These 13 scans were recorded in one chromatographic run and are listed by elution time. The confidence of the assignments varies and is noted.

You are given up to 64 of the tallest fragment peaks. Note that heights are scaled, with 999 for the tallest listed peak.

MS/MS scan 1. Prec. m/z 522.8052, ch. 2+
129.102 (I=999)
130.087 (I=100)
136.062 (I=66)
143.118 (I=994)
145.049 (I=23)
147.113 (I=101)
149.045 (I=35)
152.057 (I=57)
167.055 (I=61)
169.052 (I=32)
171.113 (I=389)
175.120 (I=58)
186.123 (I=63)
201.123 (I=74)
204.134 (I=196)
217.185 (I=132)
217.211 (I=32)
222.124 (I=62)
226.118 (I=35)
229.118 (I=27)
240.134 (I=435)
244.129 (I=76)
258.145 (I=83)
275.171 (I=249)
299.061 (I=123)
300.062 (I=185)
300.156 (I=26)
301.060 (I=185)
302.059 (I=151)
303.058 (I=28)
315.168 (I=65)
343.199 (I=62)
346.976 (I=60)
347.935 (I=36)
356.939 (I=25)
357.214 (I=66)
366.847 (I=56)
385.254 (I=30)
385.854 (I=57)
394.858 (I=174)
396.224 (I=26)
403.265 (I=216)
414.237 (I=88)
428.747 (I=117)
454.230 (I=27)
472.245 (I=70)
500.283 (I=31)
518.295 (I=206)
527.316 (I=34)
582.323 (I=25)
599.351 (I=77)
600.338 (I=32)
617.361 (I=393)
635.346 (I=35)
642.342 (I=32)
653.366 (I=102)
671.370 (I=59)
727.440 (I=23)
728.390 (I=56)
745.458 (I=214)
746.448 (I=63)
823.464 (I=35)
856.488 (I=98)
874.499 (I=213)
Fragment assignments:
m/z 147.113: y(1)
m/z 204.134: y(2)
m/z 275.171: y(3)
m/z 403.265: y(4)
m/z 518.295: y(5)
m/z 617.361: y(6)
m/z 745.458: y(7)
m/z 874.499: y(8)
m/z 171.113: b(2)
m/z 300.156: b(3)
m/z 527.316: b(5)
m/z 642.342: b(6)
m/z 129.102: y(1)-H2O
m/z 130.087: y(1)-NH3
m/z 186.123: y(2)-H2O
m/z 258.145: y(3)-NH3
m/z 385.254: y(4)-H2O
m/z 500.283: y(5)-H2O
m/z 599.351: y(6)-H2O
m/z 600.338: y(6)-NH3
m/z 727.440: y(7)-H2O
m/z 856.488: y(8)-H2O
m/z 428.747: y(8)-H2O^2
m/z 823.464: b(8)-H2O
m/z 143.118: a(2)
m/z 201.123: int. VE-CO
m/z 229.118: int. VE
m/z 244.129: int. DK
m/z 315.168: int. DKA
m/z 343.199: int. KVD
m/z 357.214: int. VEK
m/z 414.237: int. VDKA
Possible identities:
1) AVEKVDKAGK - very high
Error: -1.6 ppm | Intensity explained: 68% | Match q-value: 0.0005 | Observed mass: 1043.596 Da | Order taken from the database: A1-V2

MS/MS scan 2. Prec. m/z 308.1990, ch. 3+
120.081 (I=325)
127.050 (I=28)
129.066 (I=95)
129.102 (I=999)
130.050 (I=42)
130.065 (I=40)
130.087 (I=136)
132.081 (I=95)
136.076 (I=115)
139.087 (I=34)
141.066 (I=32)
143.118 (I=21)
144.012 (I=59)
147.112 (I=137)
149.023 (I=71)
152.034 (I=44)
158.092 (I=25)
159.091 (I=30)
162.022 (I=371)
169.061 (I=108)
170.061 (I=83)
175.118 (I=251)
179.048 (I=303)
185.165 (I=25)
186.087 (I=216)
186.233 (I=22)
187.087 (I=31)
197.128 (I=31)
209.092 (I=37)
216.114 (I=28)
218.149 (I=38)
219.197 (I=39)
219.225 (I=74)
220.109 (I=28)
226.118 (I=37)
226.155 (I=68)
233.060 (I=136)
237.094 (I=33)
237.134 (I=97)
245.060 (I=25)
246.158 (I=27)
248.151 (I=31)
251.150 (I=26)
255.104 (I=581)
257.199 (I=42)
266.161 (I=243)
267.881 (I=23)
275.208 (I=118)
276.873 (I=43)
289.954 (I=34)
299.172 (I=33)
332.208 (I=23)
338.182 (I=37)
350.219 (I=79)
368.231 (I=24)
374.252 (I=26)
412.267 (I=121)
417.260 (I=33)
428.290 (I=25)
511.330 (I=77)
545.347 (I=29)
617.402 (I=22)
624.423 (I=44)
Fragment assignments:
m/z 147.112: y(1)
m/z 275.208: y(2)
m/z 412.267: y(3)
m/z 624.423: y(5)
m/z 299.172: b(3)
m/z 511.330: b(5)
m/z 129.102: y(1)-H2O
m/z 130.087: y(1)-NH3
m/z 257.199: y(2)-H2O
m/z 368.231: y(6)-NH3^2
m/z 143.118: a(2)
Possible identities:
1) LGQIVHKK - high
Error: -0.9 ppm | Intensity explained: 28% | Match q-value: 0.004 | Observed mass: 921.575 Da | Order taken from the database: L1-Q3, I4-V5

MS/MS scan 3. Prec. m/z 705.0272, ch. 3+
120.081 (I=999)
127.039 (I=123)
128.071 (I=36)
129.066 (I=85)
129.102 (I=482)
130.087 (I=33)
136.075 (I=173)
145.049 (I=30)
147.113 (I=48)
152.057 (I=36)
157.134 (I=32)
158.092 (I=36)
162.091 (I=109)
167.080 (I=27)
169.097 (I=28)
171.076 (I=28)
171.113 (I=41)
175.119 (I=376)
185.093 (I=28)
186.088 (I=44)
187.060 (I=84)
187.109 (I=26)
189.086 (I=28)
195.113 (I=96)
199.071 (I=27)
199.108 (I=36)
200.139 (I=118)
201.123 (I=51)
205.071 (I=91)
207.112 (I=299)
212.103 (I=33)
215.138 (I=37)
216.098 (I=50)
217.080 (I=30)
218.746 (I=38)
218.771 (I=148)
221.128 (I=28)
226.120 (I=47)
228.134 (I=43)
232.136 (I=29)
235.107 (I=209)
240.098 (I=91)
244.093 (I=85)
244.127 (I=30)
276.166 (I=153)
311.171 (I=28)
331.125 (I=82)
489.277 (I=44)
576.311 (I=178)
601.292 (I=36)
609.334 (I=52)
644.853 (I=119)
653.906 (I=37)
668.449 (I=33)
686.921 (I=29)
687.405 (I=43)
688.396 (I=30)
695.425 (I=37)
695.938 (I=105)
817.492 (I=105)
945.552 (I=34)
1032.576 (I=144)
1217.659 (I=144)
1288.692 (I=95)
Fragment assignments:
m/z 175.119: y(1)
m/z 489.277: y(4)
m/z 576.311: y(5)
m/z 817.492: y(7)
m/z 945.552: y(8)
m/z 1032.576: y(9)
m/z 1217.659: y(11)
m/z 609.334: y(11)^2
m/z 1288.692: y(12)
m/z 644.853: y(12)^2
m/z 235.107: b(2)
m/z 158.092: y(1)-NH3
m/z 207.112: a(2)
m/z 129.066: int. AG
m/z 169.097: int. SV-H2O
m/z 186.088: int. GQ
m/z 187.109: int. SV
m/z 189.086: int. SE-CO
m/z 199.071: int. SE-H2O
m/z 200.139: int. NI-CO
m/z 216.098: int. QS
m/z 217.080: int. SE
m/z 228.134: int. NI
m/z 244.093: int. EN
m/z 331.125: int. SEN
m/z 120.081: F immonium
Possible identities:
1) FSFSENIAGQSQLKSSVQR - very high
Error: -0.1 ppm | Intensity explained: 57% | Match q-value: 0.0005 | Observed mass: 2112.060 Da | Order taken from the database: F1-S2, F3-I7, G9-Q10, L13-K14, S16-Q18

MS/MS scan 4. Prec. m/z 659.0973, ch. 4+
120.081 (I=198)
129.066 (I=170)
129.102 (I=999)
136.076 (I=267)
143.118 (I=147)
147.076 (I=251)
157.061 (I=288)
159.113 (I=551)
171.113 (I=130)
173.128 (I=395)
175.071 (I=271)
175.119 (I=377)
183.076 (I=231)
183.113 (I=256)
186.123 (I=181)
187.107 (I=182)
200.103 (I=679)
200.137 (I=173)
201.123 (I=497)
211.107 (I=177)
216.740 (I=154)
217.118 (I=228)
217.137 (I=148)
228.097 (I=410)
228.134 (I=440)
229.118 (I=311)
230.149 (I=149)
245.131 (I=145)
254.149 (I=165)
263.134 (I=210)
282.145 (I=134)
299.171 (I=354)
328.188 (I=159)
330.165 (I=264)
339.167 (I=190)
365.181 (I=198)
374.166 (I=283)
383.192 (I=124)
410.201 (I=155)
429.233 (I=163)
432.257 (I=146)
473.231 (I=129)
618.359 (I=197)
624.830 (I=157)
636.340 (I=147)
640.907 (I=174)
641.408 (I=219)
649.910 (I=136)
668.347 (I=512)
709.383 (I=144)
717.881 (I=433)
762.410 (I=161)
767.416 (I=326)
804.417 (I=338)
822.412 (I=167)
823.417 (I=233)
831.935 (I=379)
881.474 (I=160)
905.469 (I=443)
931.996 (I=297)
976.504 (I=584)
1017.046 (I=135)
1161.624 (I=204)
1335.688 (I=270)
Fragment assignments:
m/z 175.119: y(1)
m/z 432.257: y(3)
m/z 618.359: y(5)
m/z 804.417: y(7)
m/z 905.469: y(8)
m/z 976.504: y(9)
m/z 1161.624: y(11)
m/z 624.830: y(12)^2
m/z 1335.688: y(13)
m/z 668.347: y(13)^2
m/z 717.881: y(14)^2
m/z 767.416: y(15)^2
m/z 831.935: y(16)^2
m/z 881.474: y(17)^2
m/z 931.996: y(18)^2
m/z 1017.046: y(20)^2
m/z 175.071: b(2)
m/z 374.166: b(4)
m/z 473.231: b(5)
m/z 823.417: y(16)-NH3^2
m/z 157.061: b(2)-H2O
m/z 228.097: b(3)-H2O
m/z 147.076: a(2)
m/z 143.118: int. AV-CO
m/z 159.113: int. VS-CO
m/z 171.113: int. AV
m/z 173.128: int. VT-CO
m/z 183.113: int. VT-H2O
m/z 186.123: int. GK
m/z 187.107: int. VS
m/z 200.103: int. AQ
m/z 201.123: int. VT
m/z 211.107: int. VE-H2O
m/z 228.134: int. QV
m/z 229.118: int. VE
m/z 299.171: int. AQV
m/z 328.188: int. VEV
m/z 330.165: int. TVE
m/z 429.233: int. VTVE
Possible identities:
1) SSAQVQAVTVEVVSSGKATGESVKER - very high
Error: -2.5 ppm | Intensity explained: 69% | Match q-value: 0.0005 | Observed mass: 2632.360 Da | Order taken from the database: A3-Q4, A7-V8, G16-K17, G20-E21, S22-V23, K24-E25

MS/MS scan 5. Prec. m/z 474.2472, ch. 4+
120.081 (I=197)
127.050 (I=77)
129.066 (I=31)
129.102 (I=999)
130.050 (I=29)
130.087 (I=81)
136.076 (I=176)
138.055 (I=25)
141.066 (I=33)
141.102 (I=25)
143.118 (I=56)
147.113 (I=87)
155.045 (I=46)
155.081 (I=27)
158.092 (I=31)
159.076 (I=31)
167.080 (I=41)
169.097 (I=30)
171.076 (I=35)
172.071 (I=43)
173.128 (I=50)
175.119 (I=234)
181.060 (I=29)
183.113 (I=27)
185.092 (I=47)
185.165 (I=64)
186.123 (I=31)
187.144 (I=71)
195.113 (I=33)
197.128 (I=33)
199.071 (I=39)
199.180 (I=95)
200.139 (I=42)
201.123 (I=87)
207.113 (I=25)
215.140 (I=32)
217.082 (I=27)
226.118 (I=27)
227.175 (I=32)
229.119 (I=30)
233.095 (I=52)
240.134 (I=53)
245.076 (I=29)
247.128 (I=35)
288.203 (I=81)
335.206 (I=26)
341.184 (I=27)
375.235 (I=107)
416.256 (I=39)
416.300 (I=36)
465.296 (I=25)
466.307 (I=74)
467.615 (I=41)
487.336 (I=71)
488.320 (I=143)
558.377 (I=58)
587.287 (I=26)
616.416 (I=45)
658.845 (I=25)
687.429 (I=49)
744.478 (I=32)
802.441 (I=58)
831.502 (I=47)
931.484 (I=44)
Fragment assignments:
m/z 175.119: y(1)
m/z 288.203: y(2)
m/z 375.235: y(3)
m/z 488.320: y(4)
m/z 616.416: y(5)
m/z 744.478: y(7)
m/z 831.502: y(8)
m/z 416.256: y(8)^2
m/z 172.071: b(2)
m/z 158.092: y(1)-NH3
m/z 155.045: b(2)-NH3
Possible identities:
1) GNTLKGM[+15.9949]ESESGAKISIR - high
Error: -1.5 ppm | Intensity explained: 19% | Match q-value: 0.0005 | Observed mass: 1892.960 Da | Order taken from the database: G1-N2, T3-E10, G12-A13
Probably mixed in: VKEMEDEAAKLR (3+), giving y(3) 416.300, y(4) 487.336, y(5) 558.377, y(7) 802.441, y(8) 931.484

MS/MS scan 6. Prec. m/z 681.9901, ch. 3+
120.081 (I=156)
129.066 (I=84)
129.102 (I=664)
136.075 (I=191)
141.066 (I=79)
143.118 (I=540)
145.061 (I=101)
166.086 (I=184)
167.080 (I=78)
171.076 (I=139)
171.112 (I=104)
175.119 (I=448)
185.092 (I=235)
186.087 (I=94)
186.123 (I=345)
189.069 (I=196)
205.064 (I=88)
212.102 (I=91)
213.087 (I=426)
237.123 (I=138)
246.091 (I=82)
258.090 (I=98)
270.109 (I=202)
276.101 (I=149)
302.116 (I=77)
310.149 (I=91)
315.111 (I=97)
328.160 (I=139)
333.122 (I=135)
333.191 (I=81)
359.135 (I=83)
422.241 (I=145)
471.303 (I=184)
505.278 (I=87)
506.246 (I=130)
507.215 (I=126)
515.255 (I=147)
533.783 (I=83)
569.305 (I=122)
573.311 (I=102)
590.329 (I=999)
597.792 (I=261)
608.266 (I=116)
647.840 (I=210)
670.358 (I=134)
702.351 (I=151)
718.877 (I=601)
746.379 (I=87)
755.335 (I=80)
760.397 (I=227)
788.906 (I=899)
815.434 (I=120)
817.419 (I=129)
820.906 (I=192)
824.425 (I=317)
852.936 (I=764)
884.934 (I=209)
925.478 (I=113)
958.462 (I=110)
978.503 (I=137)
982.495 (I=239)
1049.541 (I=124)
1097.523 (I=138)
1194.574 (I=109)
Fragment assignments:
m/z 175.119: y(1)
m/z 533.783: y(9)^2
m/z 647.840: y(11)^2
m/z 718.877: y(13)^2
m/z 820.906: y(15)^2
m/z 884.934: y(17)^2
m/z 145.061: b(2)
m/z 276.101: b(3)
m/z 333.122: b(4)
m/z 573.311: y(5)-NH3
m/z 702.351: y(6)-NH3
m/z 815.434: y(7)-NH3
m/z 978.503: y(8)-NH3
m/z 1049.541: y(9)-NH3
m/z 788.906: y(15)-CH4SO^2
m/z 852.936: y(17)-CH4SO^2
m/z 258.090: b(3)-H2O
m/z 315.111: b(4)-H2O
m/z 186.087: int. GAG
m/z 246.091: int. GMG
m/z 136.075: Y immonium
Possible identities:
1) SGMGAGM[+15.9949]AADLAYIESATRR - high
Error: -1.4 ppm | Intensity explained: 38% | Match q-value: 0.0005 | Observed mass: 2042.948 Da | Order taken from the database: S1-G2, G6-M7, D10-L11, A12-R19

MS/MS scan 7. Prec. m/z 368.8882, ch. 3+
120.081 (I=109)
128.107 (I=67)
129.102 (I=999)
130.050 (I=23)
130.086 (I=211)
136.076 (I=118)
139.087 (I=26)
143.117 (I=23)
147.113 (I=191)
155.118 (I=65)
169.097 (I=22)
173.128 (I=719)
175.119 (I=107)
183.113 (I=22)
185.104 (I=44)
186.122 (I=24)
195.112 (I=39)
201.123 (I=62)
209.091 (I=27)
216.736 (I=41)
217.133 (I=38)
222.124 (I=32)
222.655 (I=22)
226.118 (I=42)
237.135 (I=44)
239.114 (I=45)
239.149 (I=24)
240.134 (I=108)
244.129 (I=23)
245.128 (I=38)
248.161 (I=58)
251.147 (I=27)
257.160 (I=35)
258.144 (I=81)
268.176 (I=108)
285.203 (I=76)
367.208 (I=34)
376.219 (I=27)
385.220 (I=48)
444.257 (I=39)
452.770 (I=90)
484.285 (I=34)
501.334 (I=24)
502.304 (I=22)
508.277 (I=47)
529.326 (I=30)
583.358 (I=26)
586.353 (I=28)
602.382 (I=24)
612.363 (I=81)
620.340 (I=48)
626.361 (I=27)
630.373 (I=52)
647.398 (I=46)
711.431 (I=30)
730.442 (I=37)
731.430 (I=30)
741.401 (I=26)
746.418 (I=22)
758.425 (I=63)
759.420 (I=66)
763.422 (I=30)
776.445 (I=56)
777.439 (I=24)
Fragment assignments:
m/z 147.113: y(1)
m/z 376.219: y(3)
m/z 620.340: y(5)
m/z 776.445: y(6)
m/z 452.770: y(7)^2
m/z 502.304: y(8)^2
m/z 201.123: b(2)
m/z 129.102: y(1)-H2O
m/z 130.086: y(1)-NH3
m/z 257.160: y(2)-H2O
m/z 258.144: y(2)-NH3
m/z 758.425: y(6)-H2O
m/z 759.420: y(6)-NH3
m/z 444.257: y(7)-NH3^2
m/z 183.113: b(2)-H2O
m/z 711.431: b(6)-H2O
m/z 173.128: a(2)
m/z 529.326: int. KRPF
m/z 120.081: F immonium
Possible identities:
1) TVKRPFTQK - very high
Error: -2.1 ppm | Intensity explained: 60% | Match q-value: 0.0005 | Observed mass: 1103.643 Da | Order taken from the database: P5-F6, T7-Q8
Probably mixed in: NDKYVVHTK (3+), giving y(2) 248.161, y(3) 385.220, y(4) 484.285, y(5) 583.358, y(6) 746.418

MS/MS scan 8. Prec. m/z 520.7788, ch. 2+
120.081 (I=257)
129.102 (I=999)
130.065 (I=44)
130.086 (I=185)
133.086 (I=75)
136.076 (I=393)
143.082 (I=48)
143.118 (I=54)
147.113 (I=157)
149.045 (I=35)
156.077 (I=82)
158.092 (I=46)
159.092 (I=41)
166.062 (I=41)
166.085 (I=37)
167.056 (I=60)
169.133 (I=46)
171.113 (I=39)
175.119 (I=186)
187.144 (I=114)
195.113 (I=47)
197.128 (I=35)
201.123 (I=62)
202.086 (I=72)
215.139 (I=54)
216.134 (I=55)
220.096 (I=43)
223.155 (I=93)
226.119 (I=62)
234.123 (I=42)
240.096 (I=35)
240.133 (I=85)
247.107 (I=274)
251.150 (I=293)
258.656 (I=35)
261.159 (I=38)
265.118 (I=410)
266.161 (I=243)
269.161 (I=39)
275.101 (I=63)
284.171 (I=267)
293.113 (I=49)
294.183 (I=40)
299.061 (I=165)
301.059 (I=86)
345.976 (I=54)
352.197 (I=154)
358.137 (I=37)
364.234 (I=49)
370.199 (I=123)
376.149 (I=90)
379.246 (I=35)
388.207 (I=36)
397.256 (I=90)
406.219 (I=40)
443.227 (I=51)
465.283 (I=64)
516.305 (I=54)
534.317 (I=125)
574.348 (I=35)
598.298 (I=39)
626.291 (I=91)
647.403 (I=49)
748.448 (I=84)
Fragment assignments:
m/z 147.113: y(1)
m/z 284.171: y(2)
m/z 397.256: y(3)
m/z 534.317: y(4)
m/z 647.403: y(5)
m/z 748.448: y(6)
m/z 293.113: b(2)
m/z 129.102: y(1)-H2O
m/z 130.086: y(1)-NH3
m/z 266.161: y(2)-H2O
m/z 379.246: y(3)-H2O
m/z 516.305: y(4)-H2O
m/z 275.101: b(2)-H2O
m/z 376.149: b(3)-H2O
m/z 626.291: b(5)-H2O
m/z 265.118: a(2)
m/z 352.197: int. TIH
m/z 364.234: int. IHL
m/z 388.207: int. HLH
m/z 465.283: int. TIHL
m/z 136.076: Y immonium
Possible identities:
1) EYTIHLHK - very high
Error: -2.0 ppm | Intensity explained: 53% | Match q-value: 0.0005 | From protein: 60S ribosomal protein L31 (AA0117_g5393, A0A4V1WRZ1) | Observed mass: 1039.543 Da | Order taken from the database: E1-Y2

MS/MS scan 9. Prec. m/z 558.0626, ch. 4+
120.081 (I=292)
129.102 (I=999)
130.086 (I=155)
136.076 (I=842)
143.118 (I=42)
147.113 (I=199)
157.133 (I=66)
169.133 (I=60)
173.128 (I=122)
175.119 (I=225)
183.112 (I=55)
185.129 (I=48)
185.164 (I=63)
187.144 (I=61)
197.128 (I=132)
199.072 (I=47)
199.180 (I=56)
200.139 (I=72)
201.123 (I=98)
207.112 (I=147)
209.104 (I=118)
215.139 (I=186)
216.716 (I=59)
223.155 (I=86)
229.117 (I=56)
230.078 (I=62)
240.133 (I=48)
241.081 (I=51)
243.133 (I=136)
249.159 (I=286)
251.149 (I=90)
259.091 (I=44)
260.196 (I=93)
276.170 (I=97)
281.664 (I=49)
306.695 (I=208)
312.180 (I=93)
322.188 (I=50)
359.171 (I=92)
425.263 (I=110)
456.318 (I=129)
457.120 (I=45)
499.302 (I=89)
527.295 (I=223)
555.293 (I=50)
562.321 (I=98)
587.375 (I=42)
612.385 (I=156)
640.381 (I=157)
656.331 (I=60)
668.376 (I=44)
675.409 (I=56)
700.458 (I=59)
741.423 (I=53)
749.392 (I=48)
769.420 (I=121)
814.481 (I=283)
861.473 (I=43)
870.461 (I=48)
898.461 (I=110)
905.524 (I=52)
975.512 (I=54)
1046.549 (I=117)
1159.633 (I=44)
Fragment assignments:
m/z 147.113: y(1)
m/z 260.196: y(2)
m/z 456.318: y(4)
m/z 814.481: y(7)
m/z 185.129: b(2)
m/z 527.295: b(5)
m/z 640.381: b(6)
m/z 769.420: b(7)
m/z 898.461: b(8)
m/z 129.102: y(1)-H2O
m/z 130.086: y(1)-NH3
m/z 312.180: b(6)-NH3^2
m/z 157.133: a(2)
m/z 499.302: a(5)
m/z 612.385: a(6)
m/z 741.423: a(7)
m/z 870.461: a(8)
m/z 359.171: int. PFN
m/z 555.293: int. PFNPV
m/z 668.376: int. PFNPVI
m/z 120.081: F immonium
Possible identities:
1) LAREGIEELEFKPFNPVIK - very high
Error: +0.4 ppm | Intensity explained: 44% | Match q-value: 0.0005 | Observed mass: 2228.221 Da | Order taken from the database: L1-A2, R3-G5, L9-K12, P13-N15, P16-V17

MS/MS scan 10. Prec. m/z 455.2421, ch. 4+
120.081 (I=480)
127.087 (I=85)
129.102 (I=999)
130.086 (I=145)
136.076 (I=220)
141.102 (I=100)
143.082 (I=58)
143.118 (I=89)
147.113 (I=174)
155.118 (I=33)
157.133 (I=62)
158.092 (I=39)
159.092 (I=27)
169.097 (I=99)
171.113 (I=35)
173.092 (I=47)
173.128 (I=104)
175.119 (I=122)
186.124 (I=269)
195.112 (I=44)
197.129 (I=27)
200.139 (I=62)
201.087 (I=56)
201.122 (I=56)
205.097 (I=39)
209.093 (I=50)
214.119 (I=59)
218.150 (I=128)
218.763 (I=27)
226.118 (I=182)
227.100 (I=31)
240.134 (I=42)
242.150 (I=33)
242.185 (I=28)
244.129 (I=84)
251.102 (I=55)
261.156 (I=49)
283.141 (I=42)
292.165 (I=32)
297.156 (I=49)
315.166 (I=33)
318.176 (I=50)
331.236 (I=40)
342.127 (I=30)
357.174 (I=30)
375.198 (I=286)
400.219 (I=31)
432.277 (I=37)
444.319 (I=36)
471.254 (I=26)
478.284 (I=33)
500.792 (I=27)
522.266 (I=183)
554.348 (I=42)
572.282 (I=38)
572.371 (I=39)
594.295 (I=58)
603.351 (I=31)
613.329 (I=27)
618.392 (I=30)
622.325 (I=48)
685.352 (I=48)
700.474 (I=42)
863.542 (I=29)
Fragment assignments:
m/z 147.113: y(1)
m/z 261.156: y(2)
m/z 318.176: y(3)
m/z 375.198: y(4)
m/z 522.266: y(5)
m/z 297.156: y(6)^2
m/z 244.129: b(2)
m/z 315.166: b(3)
m/z 685.352: b(7)
m/z 613.329: b(12)^2
m/z 129.102: y(1)-H2O
m/z 130.086: y(1)-NH3
m/z 226.118: b(2)-H2O
m/z 227.100: b(2)-NH3
m/z 242.150: int. GAL
m/z 120.081: F immonium
Possible identities:
1) DKAEGALKGIQNAFGGNK - very high
Error: -2.1 ppm | Intensity explained: 51% | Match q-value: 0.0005 | Observed mass: 1816.939 Da | Order taken from the database: D1-K2, E4-L7, K8-N12

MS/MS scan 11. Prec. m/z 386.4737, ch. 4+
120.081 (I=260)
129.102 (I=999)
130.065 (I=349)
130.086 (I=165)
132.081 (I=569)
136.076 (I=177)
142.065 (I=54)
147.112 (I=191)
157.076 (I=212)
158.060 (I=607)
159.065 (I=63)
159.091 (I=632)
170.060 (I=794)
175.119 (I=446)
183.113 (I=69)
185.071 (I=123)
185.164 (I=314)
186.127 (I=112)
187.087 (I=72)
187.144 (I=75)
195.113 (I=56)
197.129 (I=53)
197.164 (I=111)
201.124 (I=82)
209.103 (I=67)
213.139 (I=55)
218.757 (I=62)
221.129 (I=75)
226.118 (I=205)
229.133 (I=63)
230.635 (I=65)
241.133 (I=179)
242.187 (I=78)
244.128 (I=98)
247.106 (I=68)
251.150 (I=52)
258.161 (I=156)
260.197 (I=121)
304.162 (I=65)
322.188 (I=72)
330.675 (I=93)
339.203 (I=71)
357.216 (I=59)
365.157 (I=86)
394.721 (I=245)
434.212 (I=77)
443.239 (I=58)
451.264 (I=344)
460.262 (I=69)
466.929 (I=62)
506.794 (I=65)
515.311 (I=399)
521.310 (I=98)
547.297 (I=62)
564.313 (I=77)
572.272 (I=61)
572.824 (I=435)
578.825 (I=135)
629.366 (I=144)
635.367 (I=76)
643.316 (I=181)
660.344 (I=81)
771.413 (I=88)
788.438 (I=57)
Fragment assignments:
m/z 175.119: y(1)
m/z 258.161: y(6)^3
m/z 451.264: y(7)^2
m/z 771.413: b(7)
m/z 564.313: b(10)^2
Possible identities:
1) LNAMVIELSRLQR - low
Observed mass: 1541.866 Da

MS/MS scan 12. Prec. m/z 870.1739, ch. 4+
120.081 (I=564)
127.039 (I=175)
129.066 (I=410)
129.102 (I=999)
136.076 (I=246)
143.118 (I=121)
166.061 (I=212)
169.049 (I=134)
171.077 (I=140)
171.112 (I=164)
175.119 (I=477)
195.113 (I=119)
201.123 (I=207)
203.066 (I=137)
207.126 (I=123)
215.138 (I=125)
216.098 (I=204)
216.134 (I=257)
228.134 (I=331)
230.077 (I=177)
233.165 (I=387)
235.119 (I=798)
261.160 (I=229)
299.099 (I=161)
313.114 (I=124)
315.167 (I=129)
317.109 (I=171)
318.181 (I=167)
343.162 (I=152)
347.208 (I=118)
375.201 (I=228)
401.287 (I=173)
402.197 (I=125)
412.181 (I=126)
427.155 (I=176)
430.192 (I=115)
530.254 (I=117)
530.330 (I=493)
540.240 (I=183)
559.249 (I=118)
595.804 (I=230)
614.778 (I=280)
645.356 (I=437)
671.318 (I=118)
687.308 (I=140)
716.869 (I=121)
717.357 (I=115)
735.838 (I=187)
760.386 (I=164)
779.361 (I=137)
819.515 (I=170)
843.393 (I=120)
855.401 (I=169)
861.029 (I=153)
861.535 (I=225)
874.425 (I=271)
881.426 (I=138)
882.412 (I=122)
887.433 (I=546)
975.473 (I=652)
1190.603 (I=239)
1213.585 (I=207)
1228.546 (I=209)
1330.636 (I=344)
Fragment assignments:
m/z 175.119: y(1)
m/z 401.287: y(3)
m/z 530.330: y(4)
m/z 645.356: y(5)
m/z 760.386: y(6)
m/z 874.425: y(7)
m/z 975.473: y(8)
m/z 1190.603: y(10)
m/z 595.804: y(10)^2
m/z 716.869: y(12)^2
m/z 1213.585: y(21)^2
m/z 1330.636: y(23)^2
m/z 887.433: y(23)^3
m/z 129.066: b(2)
m/z 216.098: b(3)
m/z 313.114: b(4)-H2O
m/z 427.155: b(6)-H2O
m/z 540.240: b(7)-H2O
m/z 687.308: b(8)-H2O
m/z 143.118: int. GI-CO
m/z 171.112: int. GI
m/z 203.066: int. SD
m/z 207.126: int. PH-CO
m/z 216.134: int. SK
m/z 228.134: int. GGI
m/z 230.077: int. ND
m/z 233.165: int. IF-CO
m/z 235.119: int. PH
m/z 261.160: int. IF
m/z 317.109: int. SDGG
m/z 318.181: int. GIF
m/z 343.162: int. DGGI
m/z 375.201: int. GGIF
m/z 120.081: F immonium
m/z 136.076: Y immonium
Possible identities:
1) GASDGGIFIPHSGNRFPGYDIESKTNDDELLR - high
Error: +2.0 ppm | Intensity explained: 65% | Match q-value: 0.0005 | Observed mass: 3476.666 Da | Order taken from the database: G1-A2, D4-I9, P10-H11, S12-D20, I21-E22, S23-K24

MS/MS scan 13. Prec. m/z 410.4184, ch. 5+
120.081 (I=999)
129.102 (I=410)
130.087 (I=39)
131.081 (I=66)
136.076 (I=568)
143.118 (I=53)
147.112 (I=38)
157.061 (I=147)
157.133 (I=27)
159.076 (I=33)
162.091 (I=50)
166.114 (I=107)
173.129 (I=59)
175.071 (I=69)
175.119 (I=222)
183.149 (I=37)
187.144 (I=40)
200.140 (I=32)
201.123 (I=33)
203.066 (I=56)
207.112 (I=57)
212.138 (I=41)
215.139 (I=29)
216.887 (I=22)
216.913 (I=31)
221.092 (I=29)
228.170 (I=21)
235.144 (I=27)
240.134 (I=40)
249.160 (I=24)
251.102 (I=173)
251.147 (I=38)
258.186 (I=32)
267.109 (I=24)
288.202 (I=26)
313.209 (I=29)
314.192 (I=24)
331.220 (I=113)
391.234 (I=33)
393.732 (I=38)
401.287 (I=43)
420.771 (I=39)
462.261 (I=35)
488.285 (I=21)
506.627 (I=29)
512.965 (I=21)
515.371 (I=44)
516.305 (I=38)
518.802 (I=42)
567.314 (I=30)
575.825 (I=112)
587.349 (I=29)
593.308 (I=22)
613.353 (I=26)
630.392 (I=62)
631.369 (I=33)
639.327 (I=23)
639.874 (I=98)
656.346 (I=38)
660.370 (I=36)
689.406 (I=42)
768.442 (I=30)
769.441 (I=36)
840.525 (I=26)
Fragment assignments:
m/z 175.119: y(1)
m/z 331.220: y(2)
m/z 166.114: y(2)^2
m/z 393.732: y(6)^2
m/z 462.261: y(7)^2
m/z 518.802: y(8)^2
m/z 575.825: y(9)^2
m/z 639.874: y(10)^2
m/z 689.406: y(11)^2
m/z 768.442: y(13)^2
m/z 313.209: y(2)-H2O
m/z 314.192: y(2)-NH3
m/z 656.346: y(5)-NH3
m/z 567.314: y(9)-NH3^2
m/z 207.112: a(2)
m/z 131.081: int. GT-CO
m/z 159.076: int. GT
m/z 173.129: int. TV-CO
m/z 175.071: int. SD-CO
m/z 201.123: int. TV
m/z 203.066: int. SD
m/z 221.092: int. YG
m/z 228.170: int. VK
m/z 120.081: F immonium
m/z 136.076: Y immonium
Possible identities:
1) FSDYGTVKNLHLNLDRR - very high
Error: -2.1 ppm | Intensity explained: 60% | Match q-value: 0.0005 | Observed mass: 2047.056 Da | Order taken from the database: F1-Y4, G5-T6, L12-D15

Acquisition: The proteins underwent trypsin digestion. Precursors were fragmented using HCD; instrument: Q Exactive.